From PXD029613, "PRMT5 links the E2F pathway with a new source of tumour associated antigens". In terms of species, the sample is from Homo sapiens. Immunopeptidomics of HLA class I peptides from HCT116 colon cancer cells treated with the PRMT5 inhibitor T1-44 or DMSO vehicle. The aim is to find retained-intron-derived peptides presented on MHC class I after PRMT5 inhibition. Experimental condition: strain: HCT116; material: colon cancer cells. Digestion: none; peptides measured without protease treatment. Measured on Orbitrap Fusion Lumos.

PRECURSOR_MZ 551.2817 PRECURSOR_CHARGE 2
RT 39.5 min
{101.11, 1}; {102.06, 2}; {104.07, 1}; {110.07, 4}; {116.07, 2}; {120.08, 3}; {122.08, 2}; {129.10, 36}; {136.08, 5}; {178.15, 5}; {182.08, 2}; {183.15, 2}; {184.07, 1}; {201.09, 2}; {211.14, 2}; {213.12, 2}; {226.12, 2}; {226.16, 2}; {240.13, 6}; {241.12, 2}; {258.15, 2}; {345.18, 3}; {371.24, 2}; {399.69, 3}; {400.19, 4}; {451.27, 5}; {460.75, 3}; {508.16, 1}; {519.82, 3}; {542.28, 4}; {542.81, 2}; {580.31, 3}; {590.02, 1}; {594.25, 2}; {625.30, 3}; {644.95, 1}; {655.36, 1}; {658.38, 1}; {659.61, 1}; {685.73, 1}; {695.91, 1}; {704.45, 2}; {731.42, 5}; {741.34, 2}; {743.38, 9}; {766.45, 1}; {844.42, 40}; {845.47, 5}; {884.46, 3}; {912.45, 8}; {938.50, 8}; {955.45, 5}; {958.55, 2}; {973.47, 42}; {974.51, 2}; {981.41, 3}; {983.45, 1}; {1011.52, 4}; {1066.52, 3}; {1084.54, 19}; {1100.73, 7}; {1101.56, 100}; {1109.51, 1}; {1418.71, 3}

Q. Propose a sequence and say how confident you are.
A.
  KETYELRY - high

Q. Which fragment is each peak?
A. 101.11 a1; 102.06 imm E; 136.08 imm Y; 182.08 y1; 240.13 b2-H2O; 241.12 b2-NH3; 258.15 b2; 451.27 y3; 460.75 b7++; 542.28 parent-H2O++; 580.31 y4; 743.38 y5; 844.42 y6; 955.45 y7-H2O; 973.47 y7; 1101.56 parent

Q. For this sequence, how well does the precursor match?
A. The calculated m/z comes out at 551.2824, for an error of -1.2 ppm.